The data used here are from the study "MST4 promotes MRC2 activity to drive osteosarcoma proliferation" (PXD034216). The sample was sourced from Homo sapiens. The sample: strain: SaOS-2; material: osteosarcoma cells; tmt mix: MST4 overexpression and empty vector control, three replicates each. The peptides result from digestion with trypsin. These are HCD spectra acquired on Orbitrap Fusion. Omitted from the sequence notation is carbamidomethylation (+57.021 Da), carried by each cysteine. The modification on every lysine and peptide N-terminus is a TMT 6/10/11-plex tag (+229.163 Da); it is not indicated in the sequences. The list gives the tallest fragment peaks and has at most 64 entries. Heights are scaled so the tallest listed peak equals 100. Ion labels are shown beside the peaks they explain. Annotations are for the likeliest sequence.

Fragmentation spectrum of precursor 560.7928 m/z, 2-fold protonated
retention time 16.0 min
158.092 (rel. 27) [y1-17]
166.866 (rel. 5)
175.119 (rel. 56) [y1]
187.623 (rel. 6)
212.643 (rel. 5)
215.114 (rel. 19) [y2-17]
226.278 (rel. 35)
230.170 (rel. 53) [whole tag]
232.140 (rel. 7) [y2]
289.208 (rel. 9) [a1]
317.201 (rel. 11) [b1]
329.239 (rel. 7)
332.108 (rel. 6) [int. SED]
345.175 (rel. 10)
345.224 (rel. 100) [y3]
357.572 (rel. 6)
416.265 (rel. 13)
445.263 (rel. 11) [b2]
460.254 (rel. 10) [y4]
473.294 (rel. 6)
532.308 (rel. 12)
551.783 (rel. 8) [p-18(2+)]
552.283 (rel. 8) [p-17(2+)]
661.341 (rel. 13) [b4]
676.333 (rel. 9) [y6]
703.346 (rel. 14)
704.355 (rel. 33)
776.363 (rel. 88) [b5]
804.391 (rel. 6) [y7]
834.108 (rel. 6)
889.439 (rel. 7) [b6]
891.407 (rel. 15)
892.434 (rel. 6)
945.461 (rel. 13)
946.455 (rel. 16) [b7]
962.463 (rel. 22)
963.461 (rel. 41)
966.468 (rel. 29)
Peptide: SQSEDLGR (0.99)
Modified residues: only the fixed ones
Mass error: -1.1 ppm
Bond coverage: 6 of 7
From protein: Cell division cycle-associated protein 2 (CDCA2, Q69YH5)
Location: 806-813
Order not shown by the fragments: S3-E4